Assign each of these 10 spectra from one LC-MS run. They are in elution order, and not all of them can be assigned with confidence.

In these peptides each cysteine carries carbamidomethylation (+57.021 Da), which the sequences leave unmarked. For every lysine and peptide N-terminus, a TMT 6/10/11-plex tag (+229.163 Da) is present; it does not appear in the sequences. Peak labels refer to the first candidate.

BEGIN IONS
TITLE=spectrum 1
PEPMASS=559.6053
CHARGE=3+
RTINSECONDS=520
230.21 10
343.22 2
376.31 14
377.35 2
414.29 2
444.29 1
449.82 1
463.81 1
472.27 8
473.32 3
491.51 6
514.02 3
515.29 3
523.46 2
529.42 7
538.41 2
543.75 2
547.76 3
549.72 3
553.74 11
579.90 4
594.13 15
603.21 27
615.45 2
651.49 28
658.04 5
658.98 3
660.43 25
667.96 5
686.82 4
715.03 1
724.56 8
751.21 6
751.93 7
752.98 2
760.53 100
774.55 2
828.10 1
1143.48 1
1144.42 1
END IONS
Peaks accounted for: none made
Candidates, best first: unassigned

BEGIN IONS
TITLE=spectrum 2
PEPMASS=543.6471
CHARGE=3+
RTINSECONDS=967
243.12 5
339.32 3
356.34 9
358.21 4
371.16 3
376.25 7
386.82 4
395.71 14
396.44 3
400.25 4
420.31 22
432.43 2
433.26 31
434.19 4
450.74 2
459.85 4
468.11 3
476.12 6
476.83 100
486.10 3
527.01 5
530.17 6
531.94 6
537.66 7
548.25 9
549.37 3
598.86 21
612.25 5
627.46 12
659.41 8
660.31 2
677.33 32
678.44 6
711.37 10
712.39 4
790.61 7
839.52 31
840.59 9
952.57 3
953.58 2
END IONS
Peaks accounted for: 376.25 is y1 | 433.26 is y2 | 548.25 is y3 | 677.33 is y4 | 339.32 is y4++ | 395.71 is y5++ | 459.85 is y6++ | 400.25 is b2 | 612.25 is b4 | 711.37 is b5 | 356.34 is b5++ | 839.52 is b6 | 420.31 is b6++ | 952.57 is b7 | 476.83 is b7++ | 598.86 is b9++ | 627.46 is b10++ | 358.21 is y1-H2O | 659.41 is y4-H2O | 434.19 is y2 iso1 | 549.37 is y3 iso1 | 678.44 is y4 iso1 | 712.39 is b5 iso1 | 840.59 is b6 iso1 | 953.58 is b7 iso1
Candidates, best first:
* VAPDVQIEDGK [99%]

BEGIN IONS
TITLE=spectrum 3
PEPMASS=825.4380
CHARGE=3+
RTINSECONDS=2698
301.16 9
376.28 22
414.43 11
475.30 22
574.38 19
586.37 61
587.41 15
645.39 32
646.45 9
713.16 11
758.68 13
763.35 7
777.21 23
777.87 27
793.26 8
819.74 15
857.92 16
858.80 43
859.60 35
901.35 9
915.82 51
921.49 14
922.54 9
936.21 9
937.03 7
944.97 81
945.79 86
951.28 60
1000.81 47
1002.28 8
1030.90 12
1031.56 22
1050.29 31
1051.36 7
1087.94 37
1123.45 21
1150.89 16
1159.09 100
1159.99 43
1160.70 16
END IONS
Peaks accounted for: 376.28 is y1 | 475.30 is y2 | 574.38 is y3 | 645.39 is y4 | 758.68 is y5 | 921.49 is y6 | 857.92 is y13++ | 901.35 is y14++ | 944.97 is y15++ | 1030.90 is y17++ | 1087.94 is y18++ | 301.16 is b1 | 414.43 is b2 | 586.37 is b4 | 777.21 is b13++ | 858.80 is b14++ | 915.82 is b15++ | 951.28 is b16++ | 1000.81 is b17++ | 1050.29 is b18++ | 936.21 is y15-H2O++ | 819.74 is parent-H2O+++ | 587.41 is b4 iso1 | 646.45 is y4 iso1 | 922.54 is y6 iso1
Candidates, best first:
* ALGDSSPSQAMQEYIAVVK with a sodium ion in place of a proton (+21.982 Da) (unlocalised) [90%]

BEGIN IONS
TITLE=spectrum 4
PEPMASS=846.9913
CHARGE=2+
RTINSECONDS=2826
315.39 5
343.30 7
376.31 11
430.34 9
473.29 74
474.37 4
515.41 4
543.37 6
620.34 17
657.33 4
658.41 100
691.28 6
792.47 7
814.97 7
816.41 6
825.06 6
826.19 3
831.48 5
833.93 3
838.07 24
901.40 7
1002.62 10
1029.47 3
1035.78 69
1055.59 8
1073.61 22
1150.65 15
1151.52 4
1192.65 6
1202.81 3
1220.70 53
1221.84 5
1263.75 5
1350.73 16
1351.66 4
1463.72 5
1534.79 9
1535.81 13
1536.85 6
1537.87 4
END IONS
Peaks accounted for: 376.31 is y1 | 473.29 is y2 | 620.34 is y3 | 792.47 is y5 | 1035.78 is y7 | 1150.65 is y8 | 1263.75 is y9 | 1350.73 is y10 | 343.30 is b1 | 430.34 is b2 | 543.37 is b3 | 658.41 is b4 | 901.40 is b6 | 1002.62 is b7 | 1073.61 is b8 | 1220.70 is b9 | 831.48 is y6-H2O | 1055.59 is b8-H2O | 315.39 is a1 | 515.41 is a3 | 816.41 is a5 | 1192.65 is a9 | 838.07 is parent-H2O++ | 474.37 is y2 iso1 | 1151.52 is y8 iso1 | 1221.84 is b9 iso1 | 1351.66 is y10 iso1
Candidates, best first:
* LSIDWGTAFPK [99%]

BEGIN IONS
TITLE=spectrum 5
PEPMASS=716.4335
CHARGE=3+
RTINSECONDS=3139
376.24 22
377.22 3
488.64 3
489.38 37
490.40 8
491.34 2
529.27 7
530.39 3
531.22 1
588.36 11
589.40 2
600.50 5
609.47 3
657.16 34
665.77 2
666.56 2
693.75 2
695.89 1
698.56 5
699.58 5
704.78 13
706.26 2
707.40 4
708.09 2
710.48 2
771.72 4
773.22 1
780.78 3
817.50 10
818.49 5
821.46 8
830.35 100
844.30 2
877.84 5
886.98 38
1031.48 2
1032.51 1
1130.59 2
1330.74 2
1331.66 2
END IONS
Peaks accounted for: 376.24 is y1 | 489.38 is y2 | 588.36 is y3 | 817.50 is y5 | 529.27 is b3 | 609.47 is b10++ | 1330.74 is b11 | 665.77 is b11++ | 830.35 is b14++ | 886.98 is b15++ | 698.56 is y4-H2O | 600.50 is b10-H2O++ | 657.16 is b11-H2O++ | 707.40 is b12-H2O++ | 377.22 is y1 iso1 | 490.40 is y2 iso1 | 589.40 is y3 iso1 | 818.49 is y5 iso1
Candidates, best first:
* SIVPAFNTGTITQVIK [90%]

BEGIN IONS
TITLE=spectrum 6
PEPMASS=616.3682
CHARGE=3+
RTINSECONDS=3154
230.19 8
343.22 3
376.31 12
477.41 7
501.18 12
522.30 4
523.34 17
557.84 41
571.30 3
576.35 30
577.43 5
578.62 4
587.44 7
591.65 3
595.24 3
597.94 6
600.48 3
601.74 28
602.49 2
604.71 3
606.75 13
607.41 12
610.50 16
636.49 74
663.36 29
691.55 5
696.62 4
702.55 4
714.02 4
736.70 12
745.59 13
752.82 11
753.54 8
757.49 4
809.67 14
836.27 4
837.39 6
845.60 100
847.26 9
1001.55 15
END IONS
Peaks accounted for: 376.31 is y1 | 477.41 is y2 | 576.35 is y3 | 571.30 is y8++ | 702.55 is y10++ | 752.82 is y11++ | 343.22 is b1 | 636.49 is b9++ | 736.70 is b11++ | 610.50 is parent-H2O+++ | 577.43 is y3 iso1
Candidates, best first:
* LTVYTTLIDVTK, carrying a sodium ion in place of a proton (+21.982 Da) at an undetermined site [40%]

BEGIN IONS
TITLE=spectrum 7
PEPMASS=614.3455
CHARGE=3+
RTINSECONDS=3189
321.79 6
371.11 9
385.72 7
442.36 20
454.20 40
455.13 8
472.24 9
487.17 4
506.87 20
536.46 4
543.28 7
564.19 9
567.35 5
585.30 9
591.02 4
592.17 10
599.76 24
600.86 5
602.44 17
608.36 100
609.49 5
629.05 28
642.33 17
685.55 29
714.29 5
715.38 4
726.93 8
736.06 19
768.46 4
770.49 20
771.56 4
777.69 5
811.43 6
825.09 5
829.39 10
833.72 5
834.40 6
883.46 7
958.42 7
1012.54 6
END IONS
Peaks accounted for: 371.11 is y3 | 472.24 is y4 | 585.30 is y5 | 714.29 is y6 | 829.39 is y7 | 958.42 is y8 | 536.46 is y9++ | 543.28 is b3 | 642.33 is b4 | 770.49 is b5 | 883.46 is b6 | 442.36 is b6++ | 1012.54 is b7 | 506.87 is b7++ | 564.19 is b8++ | 629.05 is b9++ | 685.55 is b10++ | 736.06 is b11++ | 454.20 is y4-H2O | 567.35 is y5-H2O | 726.93 is b11-H2O++ | 768.46 is b12-H2O++ | 825.09 is b13-H2O++ | 608.36 is parent-H2O+++ | 455.13 is y4-H2O iso1 | 771.56 is b5 iso1
Candidates, best first:
* AELVQLEDEITT(-18.01)LR [60%]
* AELVQLEDEIT(-18.01)TLR [30%]

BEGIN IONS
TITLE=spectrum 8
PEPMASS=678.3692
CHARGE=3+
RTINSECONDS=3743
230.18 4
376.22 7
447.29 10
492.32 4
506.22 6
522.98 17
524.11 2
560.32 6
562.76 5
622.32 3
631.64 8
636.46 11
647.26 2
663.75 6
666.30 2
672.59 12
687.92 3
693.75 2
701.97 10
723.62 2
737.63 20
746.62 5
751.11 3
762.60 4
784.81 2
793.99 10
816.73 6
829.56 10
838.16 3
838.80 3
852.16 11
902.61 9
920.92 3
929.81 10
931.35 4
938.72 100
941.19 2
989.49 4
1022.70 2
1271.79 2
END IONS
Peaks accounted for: none made
Candidates, best first: not identified

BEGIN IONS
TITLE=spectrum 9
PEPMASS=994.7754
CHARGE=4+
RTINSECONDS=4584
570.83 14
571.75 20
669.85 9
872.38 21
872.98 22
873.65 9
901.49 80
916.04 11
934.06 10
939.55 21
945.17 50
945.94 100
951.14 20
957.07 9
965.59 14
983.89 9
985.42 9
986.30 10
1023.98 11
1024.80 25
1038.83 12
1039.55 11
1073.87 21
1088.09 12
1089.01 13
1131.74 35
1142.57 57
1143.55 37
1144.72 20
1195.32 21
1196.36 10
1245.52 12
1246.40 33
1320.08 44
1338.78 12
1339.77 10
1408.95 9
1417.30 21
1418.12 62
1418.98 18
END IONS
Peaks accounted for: 872.38 is y14++ | 1023.98 is y17++ | 1073.87 is y18++ | 1195.32 is y20++ | 1245.52 is y21++ | 1417.30 is y24++ | 945.17 is y24+++ | 1142.57 is b8 | 1038.83 is b16++ | 1088.09 is b17++ | 1338.78 is b10 or b22++ | 1143.55 is b8 iso1
Candidates, best first:
* VLDINDNEPVFTQDVFVGSVEELSAAHTLVMK as its M+1 isotope [35%]

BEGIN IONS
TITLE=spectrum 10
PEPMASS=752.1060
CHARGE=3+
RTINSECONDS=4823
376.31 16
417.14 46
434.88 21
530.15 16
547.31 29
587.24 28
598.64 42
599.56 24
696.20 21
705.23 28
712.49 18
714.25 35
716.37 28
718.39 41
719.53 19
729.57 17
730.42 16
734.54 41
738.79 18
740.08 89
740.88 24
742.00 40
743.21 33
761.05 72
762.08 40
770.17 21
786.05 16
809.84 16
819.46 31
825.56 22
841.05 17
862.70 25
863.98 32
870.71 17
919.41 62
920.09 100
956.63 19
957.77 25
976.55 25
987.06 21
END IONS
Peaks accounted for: none made
Candidates, best first: not identified

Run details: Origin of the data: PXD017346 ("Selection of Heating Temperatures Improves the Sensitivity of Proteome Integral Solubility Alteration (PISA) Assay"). Taxon: Homo sapiens. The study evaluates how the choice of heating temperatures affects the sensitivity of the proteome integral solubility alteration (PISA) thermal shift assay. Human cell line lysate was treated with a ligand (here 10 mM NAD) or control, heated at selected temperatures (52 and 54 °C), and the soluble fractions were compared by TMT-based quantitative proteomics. Lysates reduced (TCEP), alkylated (iodoacetamide), SP3 on-bead Lys-C/trypsin digestion, TMT labelling, pooling, high-pH reversed-phase fractionation into 24 fractions; LC-MS/MS with FAIMS on Orbitrap Fusion. Proteins were proteolysed with trypsin. Instrument: Orbitrap Fusion, CID. Low-resolution MS/MS; allow 0.5 m/z on fragment masses.